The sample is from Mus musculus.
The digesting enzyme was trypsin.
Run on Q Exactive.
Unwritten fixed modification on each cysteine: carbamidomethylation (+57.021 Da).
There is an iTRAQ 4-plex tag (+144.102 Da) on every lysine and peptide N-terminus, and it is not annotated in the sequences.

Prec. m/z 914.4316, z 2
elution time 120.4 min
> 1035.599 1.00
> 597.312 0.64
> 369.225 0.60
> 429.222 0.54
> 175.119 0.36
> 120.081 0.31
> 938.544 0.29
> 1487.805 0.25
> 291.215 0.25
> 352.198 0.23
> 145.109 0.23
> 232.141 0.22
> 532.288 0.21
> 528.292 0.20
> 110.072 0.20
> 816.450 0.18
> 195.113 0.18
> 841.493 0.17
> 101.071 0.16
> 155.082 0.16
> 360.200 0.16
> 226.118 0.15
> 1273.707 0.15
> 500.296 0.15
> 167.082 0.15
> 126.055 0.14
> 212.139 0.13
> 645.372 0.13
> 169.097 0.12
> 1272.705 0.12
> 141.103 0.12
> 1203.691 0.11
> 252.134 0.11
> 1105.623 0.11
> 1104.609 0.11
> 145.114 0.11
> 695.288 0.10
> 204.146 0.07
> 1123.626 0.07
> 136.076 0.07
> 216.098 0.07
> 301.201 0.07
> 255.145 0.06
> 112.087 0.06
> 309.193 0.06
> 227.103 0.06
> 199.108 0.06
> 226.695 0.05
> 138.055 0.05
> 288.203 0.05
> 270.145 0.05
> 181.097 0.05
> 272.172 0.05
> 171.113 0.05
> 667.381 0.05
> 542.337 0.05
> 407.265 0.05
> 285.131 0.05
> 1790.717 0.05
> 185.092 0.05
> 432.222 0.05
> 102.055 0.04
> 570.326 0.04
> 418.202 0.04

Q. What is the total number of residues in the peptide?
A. 14 residues.

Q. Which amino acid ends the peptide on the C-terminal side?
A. Arginine (R).

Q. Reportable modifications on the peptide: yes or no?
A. Yes. On the peptide: phosphorylation on S3 and phosphorylation on S5.

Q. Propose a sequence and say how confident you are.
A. SQS(+79.97)VS(+79.97)PPPVLYPPR
Assignment confidence: 99%

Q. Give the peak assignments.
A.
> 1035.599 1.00 y9
> 597.312 0.64 n/a
> 369.225 0.60 y3
> 429.222 0.54 b3-H3PO4
> 175.119 0.36 y1
> 120.081 0.31 n/a
> 938.544 0.29 y8
> 1487.805 0.25 n/a
> 291.215 0.25 n/a
> 352.198 0.23 y3-NH3
> 145.109 0.23 whole tag
> 232.141 0.22 b1
> 532.288 0.21 y4
> 528.292 0.20 b4-H3PO4
> 110.072 0.20 n/a
> 816.450 0.18 n/a
> 195.113 0.18 internal PP
> 841.493 0.17 y7
> 101.071 0.16 immonium Q
> 155.082 0.16 n/a
> 360.200 0.16 b2
> 226.118 0.15 n/a
> 1273.707 0.15 n/a
> 500.296 0.15 n/a
> 167.082 0.15 n/a
> 126.055 0.14 n/a
> 212.139 0.13 n/a
> 645.372 0.13 y5
> 169.097 0.12 n/a
> 1272.705 0.12 n/a
> 141.103 0.12 n/a
> 1203.691 0.11 y11-H3PO4
> 252.134 0.11 n/a
> 1105.623 0.11 n/a
> 1104.609 0.11 n/a
> 145.114 0.11 n/a
> 695.288 0.10 b5-H3PO4
> 204.146 0.07 a1
> 1123.626 0.07 n/a
> 136.076 0.07 immonium Y
> 216.098 0.07 n/a
> 301.201 0.07 n/a
> 255.145 0.06 y2-NH3
> 112.087 0.06 immonium R-NH3
> 309.193 0.06 n/a
> 227.103 0.06 n/a
> 199.108 0.06 n/a
> 226.695 0.05 n/a
> 138.055 0.05 n/a
> 288.203 0.05 n/a
> 270.145 0.05 n/a
> 181.097 0.05 n/a
> 272.172 0.05 y2
> 171.113 0.05 n/a
> 667.381 0.05 internal PPPVLY
> 542.337 0.05 n/a
> 407.265 0.05 internal PPVL
> 285.131 0.05 n/a
> 1790.717 0.05 n/a
> 185.092 0.05 n/a
> 432.222 0.05 n/a
> 102.055 0.04 n/a
> 570.326 0.04 internal PPVLY
> 418.202 0.04 n/a

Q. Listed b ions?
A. b1 and b2.